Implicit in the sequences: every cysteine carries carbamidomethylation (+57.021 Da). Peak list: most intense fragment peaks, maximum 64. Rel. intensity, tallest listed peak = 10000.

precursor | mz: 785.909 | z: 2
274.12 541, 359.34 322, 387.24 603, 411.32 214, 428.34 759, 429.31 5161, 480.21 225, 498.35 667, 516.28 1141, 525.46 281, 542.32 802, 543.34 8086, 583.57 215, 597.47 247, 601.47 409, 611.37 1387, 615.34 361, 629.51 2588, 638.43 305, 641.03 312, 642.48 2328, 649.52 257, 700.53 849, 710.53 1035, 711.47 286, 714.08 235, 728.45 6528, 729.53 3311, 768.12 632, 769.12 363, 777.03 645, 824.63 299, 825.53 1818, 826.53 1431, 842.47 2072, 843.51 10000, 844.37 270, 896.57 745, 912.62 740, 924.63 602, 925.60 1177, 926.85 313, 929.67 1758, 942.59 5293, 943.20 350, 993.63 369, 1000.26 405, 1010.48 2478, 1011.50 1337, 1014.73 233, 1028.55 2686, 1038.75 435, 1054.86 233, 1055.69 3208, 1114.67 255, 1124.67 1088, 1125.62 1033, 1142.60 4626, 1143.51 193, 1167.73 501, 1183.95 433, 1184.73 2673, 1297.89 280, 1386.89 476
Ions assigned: 429.31 (y3 +PFR(+10)) | 543.34 (y4 +N) | 642.48 (y5 +V) | 843.51 (y7 +NS) | 942.59 (y8 +V) | 1055.69 (y9 +L) | 1184.73 (y10 +E) | 1297.89 (y11 +I) | 649.52 (y11++) | 714.08 (y12++ +E) | 274.12 (b3 +SGE) | 387.24 (b4 +I) | 516.28 (b5 +E) | 629.51 (b6 +L) | 728.45 (b7 +V) | 842.47 (b8 +N) | 929.67 (b9 +S) | 1028.55 (b10 +V) | 1142.60 (b11 +N) | 1386.89 (b13 +PF) | 411.32 (y3-H2O) | 924.63 (y8-H2O) | 925.60 (y8-NH3) | 1167.73 (y10-NH3) | 498.35 (b5-H2O) | 611.37 (b6-H2O) | 710.53 (b7-H2O) | 824.63 (b8-H2O) | 912.62 (b9-NH3) | 1010.48 (b10-H2O) | 1124.67 (b11-H2O) | 359.34 (a4) | 601.47 (a6) | 700.53 (a7) | 1114.67 (a11) | 825.53 (y7-H2O or b8-NH3) | 777.03 (prec-H2O++) | 844.37 (y7 M+1) | 1011.50 (b10-H2O M+1) | 1143.51 (b11 M+1)
Shortlist:
  SGEIELVNSVNPFR(+10) - 0.99
Share of listed intensity explained: 85% | Bond coverage: 11 of 13 | Order not fixed by the main ion series: S1-G2, P12-F13

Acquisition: The sample comes from Staphylococcus aureus subsp. aureus str. Newman. Conditions of this sample: strain: Newman; material: cells; medium: chemically defined medium without methionine; treatment: methionine addition after methionine deprivation; dose: 10 mM methionine. The peptides come from proteins digested with trypsin. MS2 resolution: low (0.5 m/z tolerance).